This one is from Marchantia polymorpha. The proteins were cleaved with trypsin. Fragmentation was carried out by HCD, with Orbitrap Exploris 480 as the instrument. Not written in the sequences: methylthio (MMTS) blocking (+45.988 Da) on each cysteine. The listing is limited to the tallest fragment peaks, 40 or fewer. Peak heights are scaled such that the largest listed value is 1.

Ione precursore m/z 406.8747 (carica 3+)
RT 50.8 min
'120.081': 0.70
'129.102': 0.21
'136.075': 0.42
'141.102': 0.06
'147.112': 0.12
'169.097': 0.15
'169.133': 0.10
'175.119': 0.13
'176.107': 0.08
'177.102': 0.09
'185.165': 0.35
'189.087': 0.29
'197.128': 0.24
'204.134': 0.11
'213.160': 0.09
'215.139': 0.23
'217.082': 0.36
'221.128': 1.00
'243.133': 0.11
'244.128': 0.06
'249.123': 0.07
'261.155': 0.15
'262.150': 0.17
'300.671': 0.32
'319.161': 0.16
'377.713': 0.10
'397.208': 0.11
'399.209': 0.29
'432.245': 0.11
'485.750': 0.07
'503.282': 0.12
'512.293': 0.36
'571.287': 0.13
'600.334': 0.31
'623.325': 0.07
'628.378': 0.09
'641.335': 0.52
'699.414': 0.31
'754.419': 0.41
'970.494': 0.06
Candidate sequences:
#1 TFSEIELHSR, confident, 99%
Modified residues: none
Molecular formula: C53H83N15O18
Mass error: -1.5 ppm
Explained intensity: 56%
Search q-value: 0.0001
Observed mass: 1217.602 Da
What each peak is: 175.119: y(1), 262.150: y(2), 399.209: y(3), 512.293: y(4), 641.335: y(5), 754.419: y(6), 377.713: y(6)++, 970.494: y(8), 485.750: y(8)++, 249.123: b(2), 623.325: y(5)-H2O, 221.128: a(2), 189.087: internal SE-CO, 215.139: internal EI-CO, 217.082: internal SE, 243.133: internal EI, 120.081: imm F